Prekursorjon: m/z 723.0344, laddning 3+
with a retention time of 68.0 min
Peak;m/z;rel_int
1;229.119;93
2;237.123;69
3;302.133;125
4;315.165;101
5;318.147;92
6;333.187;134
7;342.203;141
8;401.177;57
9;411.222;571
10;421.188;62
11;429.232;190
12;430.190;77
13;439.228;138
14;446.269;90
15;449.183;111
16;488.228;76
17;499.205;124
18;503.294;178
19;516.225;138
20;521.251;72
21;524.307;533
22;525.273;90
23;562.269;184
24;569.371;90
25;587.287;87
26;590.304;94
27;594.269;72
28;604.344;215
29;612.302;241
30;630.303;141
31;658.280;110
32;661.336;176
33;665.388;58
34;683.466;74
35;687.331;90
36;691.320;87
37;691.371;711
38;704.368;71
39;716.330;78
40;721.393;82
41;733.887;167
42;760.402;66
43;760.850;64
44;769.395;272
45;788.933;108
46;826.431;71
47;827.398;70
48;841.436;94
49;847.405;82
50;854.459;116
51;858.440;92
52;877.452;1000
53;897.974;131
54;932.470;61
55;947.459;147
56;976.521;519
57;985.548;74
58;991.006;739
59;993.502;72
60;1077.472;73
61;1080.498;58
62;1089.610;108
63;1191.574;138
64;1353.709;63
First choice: GGEVSSIPYGMIVWSTGIGTR
Conf.: high, 99%
Cleavages seen: 11 of 20 | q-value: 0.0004 | Stretches of unproven order: G1-S5, S6-I7, P8-G10, G19-R21
Annotation:
877.452: y8
691.371: y7
976.521: y9
769.395: y14 2+
612.302: b7-H2O
604.344: y6
562.269: internal PYGMI
503.294: y5
661.336: internal PYGMIV
947.459: b10
630.303: b7
439.228: y8 2+
1191.574: b12
333.187: y3
449.183: internal PYGM
1089.610: y10
229.119: internal EV
318.147: internal PYG
446.269: y4
430.190: b5
760.402: y14-H2O 2+

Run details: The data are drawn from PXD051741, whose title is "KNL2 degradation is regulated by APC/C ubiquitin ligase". Sample origin: Arabidopsis thaliana. Recorded for this sample: extract: IgG bead affinity purification, in-gel tryptic digest. Protease: trypsin. These spectra were measured on maXis.